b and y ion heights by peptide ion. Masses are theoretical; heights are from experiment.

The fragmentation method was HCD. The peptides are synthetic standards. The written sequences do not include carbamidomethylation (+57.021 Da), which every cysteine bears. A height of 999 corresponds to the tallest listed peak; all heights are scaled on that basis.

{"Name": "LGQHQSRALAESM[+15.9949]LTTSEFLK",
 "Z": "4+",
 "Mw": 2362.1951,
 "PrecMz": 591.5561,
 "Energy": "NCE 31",
 "mz": [147.113, 171.113, 260.197, 299.171, 362.697, 404.215, 407.265, 439.733, 496.275, 531.794, 536.308, 543.281, 547.279, 564.289, 596.315, 623.340, 639.831, 713.349, 724.388, 769.891, 778.897, 807.422, 825.435, 938.519, 991.543],
 "I": [457, 100, 200, 57, 43, 57, 157, 128, 171, 328, 43, 29, 285, 157, 728, 414, 942, 614, 999, 128, 157, 143, 728, 243, 43],
 "ann": ["y1", "b2", "y2", "b3", "y6(2+)", "b7(2+)", "y3", "b8(2+)", "b9(2+)", "b10(2+)", "y4", "y9(2+)", "b15(3+)", "b5", "b11(2+)", "y5", "b12(2+)", "b13(2+)", "y6", "b14(2+)", "y14(2+)", "b7", "y7", "y8", "b9"]}

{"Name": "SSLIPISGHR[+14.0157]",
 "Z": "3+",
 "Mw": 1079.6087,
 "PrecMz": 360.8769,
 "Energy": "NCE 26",
 "mz": [175.071, 189.135, 192.111, 235.627, 288.155, 292.169, 326.194, 340.696, 383.215, 397.238, 401.239, 470.247, 498.292, 583.331, 680.384],
 "I": [130, 130, 20, 30, 80, 30, 10, 999, 110, 110, 50, 879, 40, 250, 539],
 "ann": ["b2", "y1", "y3(2+)", "y4(2+)", "b3", "y5(2+)", "y2", "y6(2+)", "y3", "y7(2+)", "b4", "y4", "b5", "y5", "y6"]}

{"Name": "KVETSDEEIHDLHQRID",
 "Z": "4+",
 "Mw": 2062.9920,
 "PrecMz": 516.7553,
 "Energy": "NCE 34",
 "mz": [134.045, 228.171, 247.129, 334.677, 345.177, 357.213, 382.872, 391.219, 403.230, 448.733, 458.261, 468.900, 507.243, 517.262, 531.289, 536.253, 545.293, 569.936, 573.804, 584.778, 638.326, 642.291, 660.320, 668.347, 698.833, 702.847, 760.360, 781.432, 789.362, 803.876, 854.400, 896.458, 918.405, 918.922, 1031.489, 1033.517],
 "I": [689, 70, 30, 190, 110, 90, 90, 210, 100, 90, 50, 20, 30, 999, 360, 20, 40, 10, 280, 20, 160, 100, 180, 160, 10, 110, 80, 150, 70, 100, 90, 160, 50, 30, 10, 60],
 "ann": ["y1", "b2", "y2", "y5(2+)", "y8(3+)", "b3", "y9(3+)", "y6(2+)", "y3", "y7(2+)", "b4", "y11(3+)", "y12(3+)", "y8(2+)", "y4", "y13(3+)", "b5", "y14(3+)", "y9(2+)", "b10(2+)", "y10(2+)", "b11(2+)", "b6", "y5", "b12(2+)", "y11(2+)", "y12(2+)", "y6", "b7", "y13(2+)", "y14(2+)", "y7", "b8", "y15(2+)", "b9", "y8"]}

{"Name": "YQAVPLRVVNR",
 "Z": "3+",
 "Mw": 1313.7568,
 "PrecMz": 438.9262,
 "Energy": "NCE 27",
 "mz": [175.119, 292.129, 363.166, 427.272, 476.806, 512.325, 576.354],
 "I": [20, 80, 20, 130, 80, 999, 260],
 "ann": ["y1", "b2", "b3", "y7(2+)", "y8(2+)", "y9(2+)", "y10(2+)"]}

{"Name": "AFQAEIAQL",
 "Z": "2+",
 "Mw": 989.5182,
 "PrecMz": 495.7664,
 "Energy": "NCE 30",
 "mz": [132.102, 219.113, 260.160, 331.198, 347.171, 418.208, 444.282, 547.251, 660.335, 731.372],
 "I": [999, 280, 280, 190, 460, 290, 100, 659, 589, 230],
 "ann": ["y1", "b2", "y2", "y3", "b3", "b4", "y4", "b5", "b6", "b7"]}

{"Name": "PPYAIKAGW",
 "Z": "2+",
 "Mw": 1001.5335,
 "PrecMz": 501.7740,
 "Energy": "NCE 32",
 "mz": [195.113, 205.097, 262.119, 358.176, 429.213, 453.248, 461.251, 542.297, 574.335, 645.372, 670.392, 741.429, 798.451, 808.435, 905.488],
 "I": [80, 799, 190, 100, 130, 999, 360, 100, 230, 440, 100, 80, 110, 430, 450],
 "ann": ["b2", "y1", "y2", "b3", "b4", "y8(2+)", "y4", "b5", "y5", "y6", "b6", "b7", "b8", "y7", "y8"]}